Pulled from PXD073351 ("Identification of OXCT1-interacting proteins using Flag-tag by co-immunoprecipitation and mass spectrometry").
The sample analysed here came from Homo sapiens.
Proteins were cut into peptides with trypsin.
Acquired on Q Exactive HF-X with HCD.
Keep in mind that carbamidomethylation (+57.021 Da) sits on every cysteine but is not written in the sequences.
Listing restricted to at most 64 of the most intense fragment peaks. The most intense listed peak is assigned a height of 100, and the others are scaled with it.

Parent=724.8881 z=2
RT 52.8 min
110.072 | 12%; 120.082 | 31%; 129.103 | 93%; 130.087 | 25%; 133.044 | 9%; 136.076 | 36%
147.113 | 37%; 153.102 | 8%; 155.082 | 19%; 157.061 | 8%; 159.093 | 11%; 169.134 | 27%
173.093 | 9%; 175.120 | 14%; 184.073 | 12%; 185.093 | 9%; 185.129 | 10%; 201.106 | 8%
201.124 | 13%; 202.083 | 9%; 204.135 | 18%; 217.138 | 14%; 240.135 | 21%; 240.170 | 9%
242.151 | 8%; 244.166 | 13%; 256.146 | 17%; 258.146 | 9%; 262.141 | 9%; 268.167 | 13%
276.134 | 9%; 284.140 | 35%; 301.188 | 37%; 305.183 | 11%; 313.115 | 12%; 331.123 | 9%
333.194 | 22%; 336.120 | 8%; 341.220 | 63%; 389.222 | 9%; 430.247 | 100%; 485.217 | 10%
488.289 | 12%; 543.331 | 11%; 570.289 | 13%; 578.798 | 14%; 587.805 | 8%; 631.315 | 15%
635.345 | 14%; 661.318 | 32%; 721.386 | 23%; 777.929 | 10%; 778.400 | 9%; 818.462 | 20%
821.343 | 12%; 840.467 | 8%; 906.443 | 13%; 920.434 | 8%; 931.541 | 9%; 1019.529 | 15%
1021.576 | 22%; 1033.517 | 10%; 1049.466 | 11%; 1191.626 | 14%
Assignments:
ion	m/z
F immonium	120.082
y1-H2O	129.103
y1-NH3	130.087
y1	147.113
W immonium	159.093
b2-H2O	240.135
b2	258.146
y2	333.194
IFQ internal	389.222
y3	430.247
y4	543.331
y9-NH3(2+)	587.805
b5	631.315
y6	818.462
b7	906.443
y7	931.541
b8	1019.529
y9	1191.626
Plausible peptides:
#1 KEEMIFQIPWK (firm)
PTMs: none | Error: +5.7 ppm | Protein: Interferon regulatory factor 1 (IRF1, P10914) | Precursor neutral mass: 1447.762 Da